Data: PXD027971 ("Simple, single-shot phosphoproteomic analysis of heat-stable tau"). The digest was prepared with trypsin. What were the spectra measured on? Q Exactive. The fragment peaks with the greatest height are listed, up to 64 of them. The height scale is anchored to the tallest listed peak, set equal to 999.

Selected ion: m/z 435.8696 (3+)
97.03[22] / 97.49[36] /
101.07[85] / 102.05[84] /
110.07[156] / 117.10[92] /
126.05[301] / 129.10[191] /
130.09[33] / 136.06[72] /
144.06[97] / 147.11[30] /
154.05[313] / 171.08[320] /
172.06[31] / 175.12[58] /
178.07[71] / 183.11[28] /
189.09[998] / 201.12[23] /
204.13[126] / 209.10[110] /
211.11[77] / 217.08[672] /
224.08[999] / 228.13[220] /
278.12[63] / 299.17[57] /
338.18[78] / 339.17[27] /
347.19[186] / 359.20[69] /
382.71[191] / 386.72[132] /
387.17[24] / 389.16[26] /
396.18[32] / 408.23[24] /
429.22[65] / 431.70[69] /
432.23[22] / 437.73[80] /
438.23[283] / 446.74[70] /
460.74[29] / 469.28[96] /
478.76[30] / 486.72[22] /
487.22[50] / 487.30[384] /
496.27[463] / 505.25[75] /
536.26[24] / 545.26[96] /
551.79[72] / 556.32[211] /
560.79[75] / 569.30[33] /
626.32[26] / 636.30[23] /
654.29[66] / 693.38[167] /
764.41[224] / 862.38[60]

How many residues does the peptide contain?
11 amino acid residues.

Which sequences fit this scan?
SEVQAHS[+79.9663]PSRK, probability 0.99

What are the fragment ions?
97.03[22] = ? / 97.49[36] = ? /
101.07[85] = imm. Q / 102.05[84] = imm. E /
110.07[156] = imm. H / 117.10[92] = ? /
126.05[301] = ? / 129.10[191] = y1-H2O /
130.09[33] = y1-NH3 / 136.06[72] = ? /
144.06[97] = ? / 147.11[30] = y1 /
154.05[313] = ? / 171.08[320] = ? /
172.06[31] = ? / 175.12[58] = ? /
178.07[71] = ? / 183.11[28] = ? /
189.09[998] = a2 / 201.12[23] = ? /
204.13[126] = ? / 209.10[110] = int AH /
211.11[77] = ? / 217.08[672] = b2 /
224.08[999] = ? / 228.13[220] = int VQ /
278.12[63] = ? / 299.17[57] = int VQA /
338.18[78] = ? / 339.17[27] = ? /
347.19[186] = y6-H3PO4++ / 359.20[69] = ? /
382.71[191] = y7-H3PO4++ / 386.72[132] = ? /
387.17[24] = y6-H2O++ / 389.16[26] = ? /
396.18[32] = y6++ / 408.23[24] = ? /
429.22[65] = ? / 431.70[69] = y7++ /
432.23[22] = ? / 437.73[80] = ? /
438.23[283] = ? / 446.74[70] = y8-H3PO4++ /
460.74[29] = ? / 469.28[96] = y4-H2O /
478.76[30] = ? / 486.72[22] = y8-H2O++ /
487.22[50] = ? / 487.30[384] = y4 /
496.27[463] = y9-H3PO4++ / 505.25[75] = ? /
536.26[24] = y9-H2O++ / 545.26[96] = y9++ /
551.79[72] = ? / 556.32[211] = y5-H3PO4 /
560.79[75] = y10-H3PO4++ / 569.30[33] = ? /
626.32[26] = ? / 636.30[23] = ? /
654.29[66] = y5 / 693.38[167] = y6-H3PO4 /
764.41[224] = y7-H3PO4 / 862.38[60] = ?